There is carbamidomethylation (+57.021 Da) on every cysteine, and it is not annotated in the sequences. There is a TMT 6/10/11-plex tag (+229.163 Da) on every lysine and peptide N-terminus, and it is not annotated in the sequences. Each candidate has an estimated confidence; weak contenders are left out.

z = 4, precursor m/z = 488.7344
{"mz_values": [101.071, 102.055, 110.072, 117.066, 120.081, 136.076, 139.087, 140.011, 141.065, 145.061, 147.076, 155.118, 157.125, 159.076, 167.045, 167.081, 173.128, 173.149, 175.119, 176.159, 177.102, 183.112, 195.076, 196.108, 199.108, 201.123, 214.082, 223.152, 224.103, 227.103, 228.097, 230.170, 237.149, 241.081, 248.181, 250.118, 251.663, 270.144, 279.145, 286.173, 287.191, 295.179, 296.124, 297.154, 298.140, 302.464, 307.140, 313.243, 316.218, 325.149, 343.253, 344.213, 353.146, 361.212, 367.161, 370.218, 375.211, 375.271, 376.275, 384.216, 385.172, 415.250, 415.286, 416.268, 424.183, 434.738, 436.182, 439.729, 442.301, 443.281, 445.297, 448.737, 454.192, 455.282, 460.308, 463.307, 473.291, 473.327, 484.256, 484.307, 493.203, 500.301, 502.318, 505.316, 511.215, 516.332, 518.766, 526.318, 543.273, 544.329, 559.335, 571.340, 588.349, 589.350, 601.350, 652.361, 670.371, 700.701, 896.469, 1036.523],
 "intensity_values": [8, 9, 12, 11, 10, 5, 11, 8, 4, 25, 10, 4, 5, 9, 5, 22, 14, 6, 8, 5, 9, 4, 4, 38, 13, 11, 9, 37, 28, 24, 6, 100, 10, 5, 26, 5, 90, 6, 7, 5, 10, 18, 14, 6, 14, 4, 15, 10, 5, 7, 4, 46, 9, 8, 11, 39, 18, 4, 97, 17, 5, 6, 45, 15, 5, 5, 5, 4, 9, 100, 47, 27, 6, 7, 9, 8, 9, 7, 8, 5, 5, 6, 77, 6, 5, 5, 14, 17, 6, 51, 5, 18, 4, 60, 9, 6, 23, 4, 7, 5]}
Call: GGVTGS(+79.97)PEASISGS(+79.97)K [0.99]
Modifications: phosphorylation on S6 and phosphorylation on S14
Calculated mass: 1950.9106 Da
Protein match: Neuroblast differentiation-associated protein AHNAK (AHNAK, Q09666)
Organism: Homo sapiens
Measured neutral mass: 1950.908 Da
What each peak is:
102.055 imm E
117.066 int(SG-CO)
141.065 int(TG-H2O)
145.061 int(SG)
159.076 int(TG)
173.128 int(VT-CO)
183.112 int(VT-H2O)
199.108 int(PE-CO)
201.123 int(VT)
223.152 y2-H3PO4^2
227.103 int(PE)
230.170 intact tag
251.663 y3-H3PO4^2
287.191 b1
295.179 y4-H3PO4^2
298.140 int(PEA)
316.218 a2
344.213 b2
376.275 y1
385.172 int(PEAS)
415.286 a3
443.281 b3
445.297 y2-H3PO4
502.318 y3-H3PO4
516.332 a4
526.318 b4-H2O
543.273 y2
544.329 b4
589.350 y4-H3PO4
601.350 b5
670.371 b6-H3PO4
896.469 b8-H3PO4

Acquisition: Sample source (organism): Homo sapiens. The sample: strain: MCF-7; material: cells; mixed conditions: estrogen; estrogen plus rapamycin. Source instrument: Q Exactive.